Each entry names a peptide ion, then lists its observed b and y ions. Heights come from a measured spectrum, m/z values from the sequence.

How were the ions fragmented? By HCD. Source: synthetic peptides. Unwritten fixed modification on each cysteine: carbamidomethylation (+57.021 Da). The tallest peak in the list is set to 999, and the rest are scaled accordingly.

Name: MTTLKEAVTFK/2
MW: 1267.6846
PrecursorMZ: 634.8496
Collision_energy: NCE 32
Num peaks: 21
147.113 937 y1
233.095 437 b2
294.181 749 y2
334.143 312 b3
395.229 562 y3
411.740 187 y7(2+)
447.227 125 b4
468.282 125 y8(2+)
494.297 187 y4
518.805 687 y9(2+)
565.334 375 y5
569.329 687 y10(2+)
694.377 874 y6
704.365 187 b6
775.402 187 b7
822.472 999 y7
874.470 187 b8
935.556 437 y8
975.518 125 b9
1036.604 562 y9
1137.651 250 y10

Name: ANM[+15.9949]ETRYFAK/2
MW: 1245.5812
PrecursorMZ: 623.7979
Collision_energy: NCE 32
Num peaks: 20
147.113 999 y1
186.087 539 b2
218.150 689 y2
333.123 110 b3
360.161 90 b6(2+)
365.218 160 y3
393.219 60 y6(2+)
457.740 30 y7(2+)
515.227 40 b8(2+)
528.282 120 y4
531.258 180 y8(2+)
588.279 290 y9(2+)
684.383 150 y5
719.314 170 b6
785.430 529 y6
882.377 190 b7
914.473 629 y7
1029.446 280 b8
1061.508 210 y8
1100.483 240 b9

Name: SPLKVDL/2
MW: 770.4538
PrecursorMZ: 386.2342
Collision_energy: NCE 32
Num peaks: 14
132.102 220 y1
185.092 190 b2
247.129 130 y2
263.173 40 b5(2+)
298.176 60 b3
320.687 30 b6(2+)
342.718 999 y6(2+)
346.197 50 y3
426.271 30 b4
474.292 420 y4
525.340 60 b5
587.376 509 y5
640.366 80 b6
684.429 100 y6

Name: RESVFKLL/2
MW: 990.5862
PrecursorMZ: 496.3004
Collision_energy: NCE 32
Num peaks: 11
132.102 50 y1
245.186 250 y2
286.151 10 b2
373.183 30 b3
373.281 50 y3
374.211 30 b6(2+)
430.753 819 b7(2+)
472.251 290 b4
619.320 999 b5
747.415 979 b6
860.499 40 b7

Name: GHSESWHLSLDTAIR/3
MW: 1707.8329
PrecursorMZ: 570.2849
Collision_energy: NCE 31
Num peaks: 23
175.119 190 y1
195.088 689 b2
282.120 70 b3
288.203 20 y2
359.240 30 y3
411.162 519 b4
460.288 310 y4
467.712 90 b8(2+)
498.194 40 b5
511.228 80 b9(2+)
513.291 170 y9(2+)
575.315 200 y5
625.283 30 b11(2+)
649.846 70 y11(2+)
684.274 70 b6
688.399 210 y6
711.326 10 b13(2+)
714.367 70 y12(2+)
757.884 519 y13(2+)
775.431 999 y7
821.333 60 b7
888.515 529 y8
1025.574 90 y9

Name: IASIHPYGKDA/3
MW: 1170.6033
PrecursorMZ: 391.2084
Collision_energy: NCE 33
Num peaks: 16
185.128 180 b2
205.082 300 y2
272.160 30 b3
310.182 30 b6(2+)
325.661 160 y6(2+)
333.177 160 y3
390.198 370 y4
394.190 390 y7(2+)
450.732 30 y8(2+)
494.248 210 y9(2+)
529.767 210 y10(2+)
553.262 250 y5
650.314 999 y6
787.373 100 y7
900.457 10 y8
987.489 10 y9

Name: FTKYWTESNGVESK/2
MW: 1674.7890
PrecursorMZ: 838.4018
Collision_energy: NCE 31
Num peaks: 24
147.113 80 y1
234.145 320 y2
249.123 120 b2
363.187 160 y3
377.218 250 b3
462.256 50 y4
519.277 120 y5
540.282 559 b4
633.320 100 y6
714.344 569 y12(2+)
720.352 310 y7
726.361 160 b5
764.868 210 y13(2+)
827.409 50 b6
849.395 270 y8
950.443 799 y9
956.451 50 b7
1043.483 20 b8
1136.522 999 y10
1214.548 20 b10
1299.585 719 y11
1313.616 50 b11
1427.680 100 y12
1442.659 40 b12

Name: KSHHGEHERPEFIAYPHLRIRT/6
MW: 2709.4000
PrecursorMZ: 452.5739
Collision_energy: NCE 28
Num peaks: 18
120.066 10 y1
298.187 90 y7(3+)
329.722 20 y5(2+)
352.542 10 y8(3+)
353.193 10 b3
398.251 100 y6(2+)
442.210 130 b11(3+)
446.777 999 y7(2+)
491.232 240 b12(3+)
528.309 210 y8(2+)
528.927 40 b13(3+)
552.606 50 b14(3+)
563.828 370 y9(2+)
620.370 40 y10(2+)
662.811 90 b11(2+)
736.345 220 b12(2+)
792.887 110 b13(2+)
828.406 20 b14(2+)

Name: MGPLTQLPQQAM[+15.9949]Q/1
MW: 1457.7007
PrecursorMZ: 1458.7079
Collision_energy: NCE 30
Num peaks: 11
147.076 20 y1
286.122 20 b3
294.112 60 y2
399.206 30 b4
493.208 80 y4
628.312 70 b6
718.319 999 y6
741.396 140 b7
831.403 150 y7
966.508 30 b9
1165.603 30 b11

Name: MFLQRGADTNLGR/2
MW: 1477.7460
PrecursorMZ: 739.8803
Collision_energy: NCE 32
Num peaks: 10
175.119 285 y1
279.116 357 b2
560.315 999 y5
675.342 71 y6
676.360 143 b5
803.401 357 y8
804.419 143 b7
919.445 785 b8
1134.536 143 b10
1304.642 143 b12